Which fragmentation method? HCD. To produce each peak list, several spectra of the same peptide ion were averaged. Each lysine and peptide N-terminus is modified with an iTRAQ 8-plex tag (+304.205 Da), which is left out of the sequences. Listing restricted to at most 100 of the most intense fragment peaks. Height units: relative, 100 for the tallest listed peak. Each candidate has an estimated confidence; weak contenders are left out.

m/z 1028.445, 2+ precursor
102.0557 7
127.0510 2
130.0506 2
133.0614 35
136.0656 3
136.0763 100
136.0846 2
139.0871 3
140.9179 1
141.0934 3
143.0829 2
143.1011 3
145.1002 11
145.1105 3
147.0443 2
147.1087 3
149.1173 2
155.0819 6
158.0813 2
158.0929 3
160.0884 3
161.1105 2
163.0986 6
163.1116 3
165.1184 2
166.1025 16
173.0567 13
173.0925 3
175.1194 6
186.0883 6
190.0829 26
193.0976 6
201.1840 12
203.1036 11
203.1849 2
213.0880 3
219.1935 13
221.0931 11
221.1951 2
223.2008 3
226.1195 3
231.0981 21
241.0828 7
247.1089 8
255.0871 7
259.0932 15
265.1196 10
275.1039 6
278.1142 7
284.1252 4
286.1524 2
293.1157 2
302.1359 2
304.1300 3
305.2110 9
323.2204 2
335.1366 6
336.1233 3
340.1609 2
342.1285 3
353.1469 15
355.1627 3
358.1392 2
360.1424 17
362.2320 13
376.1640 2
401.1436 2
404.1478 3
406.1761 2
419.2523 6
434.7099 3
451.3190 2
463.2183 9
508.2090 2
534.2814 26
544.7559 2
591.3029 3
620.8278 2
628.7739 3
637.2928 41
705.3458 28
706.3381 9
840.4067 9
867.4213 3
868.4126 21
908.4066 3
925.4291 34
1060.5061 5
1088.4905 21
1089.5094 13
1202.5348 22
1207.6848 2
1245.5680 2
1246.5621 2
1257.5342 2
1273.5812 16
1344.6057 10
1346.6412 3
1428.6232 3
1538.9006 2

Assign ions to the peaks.
mz,ion
133.0614,y1 +N
190.0829,y2 +G
353.1469,y3 +Y
362.2320,b1 +G
419.2523,b2 +G
534.2814,b3 +D
591.3029,b4 +G
705.3458,b5 +N
868.4126,b6 +Y
925.4291,b7 +G
1088.4905,b8 +Y
1202.5348,b9 +N
1273.5812,b10 +A
1344.6057,b11 +A
173.0567,y2-NH3
335.1366,y3-H2O
336.1233,y3-NH3
908.4066,b7-NH3
1428.6232,b12-NH3
840.4067,a6
1060.5061,a8
1245.5680,a10
143.0829,internal AA
145.1002,internal AT-CO
155.0819,internal AT-H2O
158.0929,internal NA-CO
173.0925,internal AT
186.0883,internal NA
193.0976,internal YG-CO
203.1036,internal TE-CO
213.0880,internal TE-H2O
221.0931,internal YG
231.0981,internal TE
241.0828,internal EE-H2O
259.0932,internal EE
265.1196,internal EY-CO
275.1039,internal EY-H2O
278.1142,internal NY
284.1252,internal ATE-H2O
293.1157,internal EY
302.1359,internal ATE
342.1285,internal TEE-H2O
360.1424,internal TEE
406.1761,internal GYNA
102.0557,E immonium
136.0763,Y immonium
305.2110,tag ion
706.3381,b5 isotope
1089.5094,b8 isotope
1246.5621,a10 isotope

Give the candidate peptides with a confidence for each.
GGDGNYGYNAATEEYGN 99%

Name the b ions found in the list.
b1, b2, b3, b4, b5, b6, b7, b8, b9, b10 and b11.

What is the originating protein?
Chaperonin GroEL (groEL, P0A6F5), residues 471 to 487.

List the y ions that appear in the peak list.
y1, y2 and y3.